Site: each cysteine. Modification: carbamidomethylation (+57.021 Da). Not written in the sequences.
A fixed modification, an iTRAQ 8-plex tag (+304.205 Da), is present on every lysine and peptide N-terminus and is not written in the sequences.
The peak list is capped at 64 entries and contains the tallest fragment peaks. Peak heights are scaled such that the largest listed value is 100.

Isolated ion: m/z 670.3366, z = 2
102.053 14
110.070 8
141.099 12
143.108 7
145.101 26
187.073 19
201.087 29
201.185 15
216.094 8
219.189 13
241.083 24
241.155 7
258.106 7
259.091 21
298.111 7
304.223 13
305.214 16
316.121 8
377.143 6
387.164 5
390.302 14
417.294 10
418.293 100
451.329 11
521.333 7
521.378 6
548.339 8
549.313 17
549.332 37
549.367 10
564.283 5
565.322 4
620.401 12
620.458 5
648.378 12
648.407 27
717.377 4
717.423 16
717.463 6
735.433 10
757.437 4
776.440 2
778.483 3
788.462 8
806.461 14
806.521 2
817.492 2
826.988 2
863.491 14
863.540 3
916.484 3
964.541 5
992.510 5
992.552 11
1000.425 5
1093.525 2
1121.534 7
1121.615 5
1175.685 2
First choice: LMVSAGEEEA
How sure: 0.99
Competing matches: none found
Modified residues: only the fixed ones; Bonds covered: 7 of 9; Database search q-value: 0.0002; Residues whose order the peaks leave open: E8-A10
Peak assignments:
418.293 → b1
549.332 → b2
201.087 → y2-H2O
648.407 → b3
259.091 → EE internal
717.423 → b4-H2O
806.461 → b5
863.491 → b6
390.302 → a1
620.401 → a3
992.552 → b7
735.433 → b4
788.462 → b5-H2O
216.094 → SAG internal
258.106 → AGE internal
521.333 → a2
964.541 → a7

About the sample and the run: Sample source (organism): Rattus norvegicus. The study looks for brain proteins altered in sepsis-associated encephalopathy in a rat model. Rats got cecal ligation and puncture (CLP) or sham surgery, whole brains were taken 24 h later, and pooled brain lysates from both groups were compared by isobaric-labelled quantitative proteomics. Whole brains (3 pooled per tube) lysed in SDS buffer, reduced, alkylated, trypsin digested, iTRAQ 8-plex labelled, high-pH reversed-phase fractionated into 12 fractions, nano-LC C18 with data-dependent acquisition on a TripleTOF 5600. Sample details: strain: Sprague-Dawley; material: whole brain tissue; time: 24 h after surgery; mixed groups: cecal ligation and puncture sepsis and sham surgery. Protein cleavage by trypsin. Source instrument: TripleTOF 5600.